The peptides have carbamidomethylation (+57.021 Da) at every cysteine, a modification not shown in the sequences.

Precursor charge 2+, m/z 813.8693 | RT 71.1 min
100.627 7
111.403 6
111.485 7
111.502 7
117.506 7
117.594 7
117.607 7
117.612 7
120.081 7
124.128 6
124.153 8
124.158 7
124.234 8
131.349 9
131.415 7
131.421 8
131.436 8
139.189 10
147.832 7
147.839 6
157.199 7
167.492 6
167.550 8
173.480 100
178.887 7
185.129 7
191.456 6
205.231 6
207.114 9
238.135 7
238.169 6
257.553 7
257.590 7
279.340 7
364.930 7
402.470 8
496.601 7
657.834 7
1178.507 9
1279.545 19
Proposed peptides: {"FSITDEQYADFYK": "60%"}
Annotation:
- imm F, 120.081
- a2, 207.114
- y9, 1178.507
- y10, 1279.545

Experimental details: Sample species: Nitratidesulfovibrio vulgaris str. Hildenborough. Sample conditions: strain: Hildenborough DSM 644; material: whole cell pellet; treatment: no sulfamethoxazole; dose: 0 µM; medium: hydrogen, acetate, sulfate; time: day 31, late stationary phase; extract: tryptic digest of crude extract. Proteolytic enzyme: trypsin. These are HCD spectra acquired on Orbitrap Fusion.